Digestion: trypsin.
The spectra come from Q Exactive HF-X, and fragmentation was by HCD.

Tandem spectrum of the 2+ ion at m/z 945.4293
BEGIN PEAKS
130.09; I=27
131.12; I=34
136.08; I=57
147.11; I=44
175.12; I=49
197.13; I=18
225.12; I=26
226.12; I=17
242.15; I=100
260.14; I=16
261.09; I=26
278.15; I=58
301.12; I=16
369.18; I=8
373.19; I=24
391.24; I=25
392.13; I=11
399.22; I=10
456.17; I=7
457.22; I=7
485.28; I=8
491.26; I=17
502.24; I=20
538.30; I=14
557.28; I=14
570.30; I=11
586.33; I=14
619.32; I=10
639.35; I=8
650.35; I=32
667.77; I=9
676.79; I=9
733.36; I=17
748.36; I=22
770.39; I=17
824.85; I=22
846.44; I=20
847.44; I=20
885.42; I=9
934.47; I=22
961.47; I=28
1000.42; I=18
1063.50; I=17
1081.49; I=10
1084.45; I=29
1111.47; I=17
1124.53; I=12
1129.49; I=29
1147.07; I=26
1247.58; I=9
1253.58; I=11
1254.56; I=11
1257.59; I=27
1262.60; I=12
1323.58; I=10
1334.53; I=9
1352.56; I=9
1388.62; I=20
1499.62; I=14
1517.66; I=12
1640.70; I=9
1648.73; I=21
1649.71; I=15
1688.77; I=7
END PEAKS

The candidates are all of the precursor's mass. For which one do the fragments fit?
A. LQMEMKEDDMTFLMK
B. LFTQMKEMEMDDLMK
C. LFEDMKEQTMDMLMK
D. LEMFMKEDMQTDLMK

Candidate A. Matches (b and y ions) = 19 for A, 4 for B, 5 for C and 4 for D.

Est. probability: 99%
Fragment matches: y1-NH3 at 130.09, y1 at 147.11, b2-NH3 at 225.12, b2 at 242.15, y2-H2O at 260.14, internal ME at 261.09, y2 at 278.15, b3 at 373.19, y3 at 391.24, internal MEM at 392.13, b4 at 502.24, y4 at 538.30, y5 at 639.35, b11-H2O²⁺ at 667.77, b11²⁺ at 676.79, y6 at 770.39, y13²⁺ at 824.85, y7 at 885.42, y9-H2O at 1111.47, y9 at 1129.49, y10 at 1257.59, b11-H2O at 1334.53, b11 at 1352.56, y11 at 1388.62, b12 at 1499.62, y12 at 1517.66, y13 at 1648.73